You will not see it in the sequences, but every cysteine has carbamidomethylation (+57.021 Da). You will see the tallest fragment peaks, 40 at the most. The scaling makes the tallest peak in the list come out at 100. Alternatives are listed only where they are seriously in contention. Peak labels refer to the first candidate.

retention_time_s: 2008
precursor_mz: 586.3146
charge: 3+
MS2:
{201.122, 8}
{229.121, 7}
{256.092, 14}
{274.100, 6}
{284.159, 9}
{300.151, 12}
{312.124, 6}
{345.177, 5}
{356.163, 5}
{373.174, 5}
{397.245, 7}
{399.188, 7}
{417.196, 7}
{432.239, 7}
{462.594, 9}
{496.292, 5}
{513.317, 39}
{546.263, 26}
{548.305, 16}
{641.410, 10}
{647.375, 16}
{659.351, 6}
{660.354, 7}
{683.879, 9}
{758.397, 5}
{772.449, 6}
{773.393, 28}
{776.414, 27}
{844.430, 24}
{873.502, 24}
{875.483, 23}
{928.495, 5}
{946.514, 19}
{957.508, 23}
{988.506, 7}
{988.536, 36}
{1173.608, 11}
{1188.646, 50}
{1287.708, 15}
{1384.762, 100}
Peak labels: 513.32 [y5], 641.41 [y6 +K], 772.45 [y7 +M], 873.50 [y8 +T], 988.54 [y9 +D], 1188.65 [y11 +SI], 1287.71 [y12 +V], 1384.76 [y13 +P], 274.10 [b3 +ASD], 373.17 [b4 +V], 496.29 [y5-NH3], 683.88 [y13-H2O^2], 256.09 [b3-H2O], 345.18 [a4], 201.12 [SI internal], 229.12 [ID internal], 284.16 [PVS internal], 397.25 [PVSI internal], 399.19 [SDVP internal], 417.20 [SIDT internal]
Top candidate: ASDVPVSIDTMKPAVAR
Estimated confidence: secure, 99%
Modified residues: none
Molecular formula: C75H129N21O25S
Error: +1.7 ppm
Cleavages seen: 9 of 16
Source protein: Dihydropteroate synthase (CCNA_03332, A0A0H3CCU6)
Residues: 80-96
Organism: Caulobacter vibrioides
Likely also present: VLLANLDGAQR [z=2] - 546.26 [y5], 659.35 [y6], 773.39 [y7], 844.43 [y8], 957.51 [y9]

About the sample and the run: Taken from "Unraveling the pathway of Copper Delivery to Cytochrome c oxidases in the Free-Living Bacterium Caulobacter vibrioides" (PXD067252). The sample comes from Caulobacter vibrioides NA1000. Conditions of this sample: strain: NA1000; material: whole cells. Proteolytic enzyme: trypsin. Measurements were performed with timsTOF Pro as the instrument.